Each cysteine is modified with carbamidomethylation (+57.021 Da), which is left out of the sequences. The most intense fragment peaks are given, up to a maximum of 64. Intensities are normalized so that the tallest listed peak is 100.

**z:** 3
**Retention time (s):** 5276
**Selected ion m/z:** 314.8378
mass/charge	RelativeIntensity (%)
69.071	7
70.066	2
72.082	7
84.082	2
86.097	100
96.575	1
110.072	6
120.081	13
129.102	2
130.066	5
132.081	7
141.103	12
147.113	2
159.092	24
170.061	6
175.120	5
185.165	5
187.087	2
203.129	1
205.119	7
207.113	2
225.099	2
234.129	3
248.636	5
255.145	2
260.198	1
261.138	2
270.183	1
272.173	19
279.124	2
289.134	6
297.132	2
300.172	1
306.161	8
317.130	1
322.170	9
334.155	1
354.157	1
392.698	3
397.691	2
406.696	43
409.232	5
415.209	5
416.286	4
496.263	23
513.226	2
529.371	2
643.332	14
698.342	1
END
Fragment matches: 86.10 -> immonium L/I; 406.70 -> y6-NH3(2+); 159.09 -> immonium W; 496.26 -> y4; 272.17 -> y2; 643.33 -> y5; 120.08 -> immonium F; 322.17 -> y5(2+); 306.16 -> int. WF-CO; 205.12 -> y3(2+); 110.07 -> immonium H; 409.23 -> y3; 248.64 -> y4(2+); 175.12 -> y1; 415.21 -> y6(2+); 225.10 -> int. SH; 255.15 -> y2-NH3; 70.07 -> immonium P; 334.16 -> int. WF; 300.17 -> b2
Sequence: LWFSHPR - 99%
Elemental formula: C46H63N13O9
Matched intensity: 75%
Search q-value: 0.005
Organism: Caenorhabditis elegans
Precursor neutral mass: 941.492 Da
Cleavage: one end was not made by the enzyme

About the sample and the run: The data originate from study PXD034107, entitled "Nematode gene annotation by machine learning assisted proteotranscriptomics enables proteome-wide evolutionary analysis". The origin of the sample is Caenorhabditis elegans. Proteotranscriptomics study combining RNA sequencing with mass spectrometry proteomics and machine learning quality control to improve gene annotations across many nematode species. Protein extracts from each species were separated by SDS-PAGE and each lane was cut into eight gel slices, which were measured separately. 75 µg protein per species run on 4-12% Bis-Tris gel, eight slices, in-gel trypsin digestion, C18 StageTip desalting; nanoLC C18 reversed phase, DDA HCD on Q Exactive Plus or Exploris 480, positive mode. Conditions of this sample: fraction: gel slice 7. Proteins were proteolysed with trypsin. Fragmented by HCD.